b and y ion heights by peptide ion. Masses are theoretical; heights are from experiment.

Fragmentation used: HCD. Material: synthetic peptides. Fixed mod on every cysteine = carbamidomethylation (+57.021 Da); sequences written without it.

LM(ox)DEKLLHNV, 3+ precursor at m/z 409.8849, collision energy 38
| 118.086 | 468 | [y1]
| 232.129 | 435 | [y2]
| 261.127 | 314 | [b2]
| 298.182 | 27 | [y5^2]
| 362.229 | 31 | [y6^2]
| 369.188 | 999 | [y3]
| 376.154 | 401 | [b3]
| 482.272 | 273 | [y4]
| 505.196 | 64 | [b4]
| 595.356 | 204 | [y5]
| 633.291 | 199 | [b5]
| 723.451 | 100 | [y6]
| 746.375 | 226 | [b6]

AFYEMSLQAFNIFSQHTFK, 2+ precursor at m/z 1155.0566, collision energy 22
| 294.181 | 132 | [y2]
| 395.229 | 175 | [y3]
| 511.219 | 162 | [b4]
| 532.288 | 381 | [y4]
| 660.346 | 113 | [y5]
| 747.378 | 710 | [y6]
| 894.447 | 558 | [y7]
| 899.951 | 108 | [y15^2]
| 970.434 | 338 | [b8]
| 1041.471 | 414 | [b9]
| 1046.004 | 411 | [y17^2]
| 1121.574 | 579 | [y9]
| 1188.539 | 118 | [b10]
| 1268.642 | 552 | [y10]
| 1339.679 | 999 | [y11]
| 1415.666 | 333 | [b12]
| 1467.738 | 639 | [y12]
| 1580.822 | 316 | [y13]
| 1667.854 | 170 | [y14]

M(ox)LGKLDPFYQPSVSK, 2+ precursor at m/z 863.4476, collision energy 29
| 147.113 | 73 | [y1]
| 234.145 | 306 | [y2]
| 261.127 | 292 | [b2]
| 318.148 | 91 | [b3]
| 333.213 | 87 | [y3]
| 420.245 | 38 | [y4]
| 446.243 | 111 | [b4]
| 517.298 | 969 | [y5]
| 559.327 | 188 | [b5]
| 605.302 | 88 | [b10^2]
| 645.357 | 114 | [y6]
| 674.354 | 635 | [b6]
| 704.877 | 70 | [y12^2]
| 733.388 | 187 | [y13^2]
| 789.930 | 32 | [y14^2]
| 808.420 | 101 | [y7]
| 918.475 | 103 | [b8]
| 1052.541 | 999 | [y9]
| 1081.539 | 166 | [b9]
| 1167.568 | 419 | [y10]
| 1209.597 | 311 | [b10]
| 1280.652 | 306 | [y11]
| 1465.769 | 116 | [y13]

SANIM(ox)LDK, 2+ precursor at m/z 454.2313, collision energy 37
| 147.113 | 396 | [y1]
| 159.076 | 999 | [b2]
| 262.140 | 754 | [y2]
| 273.119 | 185 | [b3]
| 375.224 | 650 | [y3]
| 386.203 | 39 | [b4]
| 522.259 | 730 | [y4]
| 635.343 | 281 | [y5]
| 646.323 | 47 | [b6]
| 749.386 | 316 | [y6]
| 820.423 | 50 | [y7]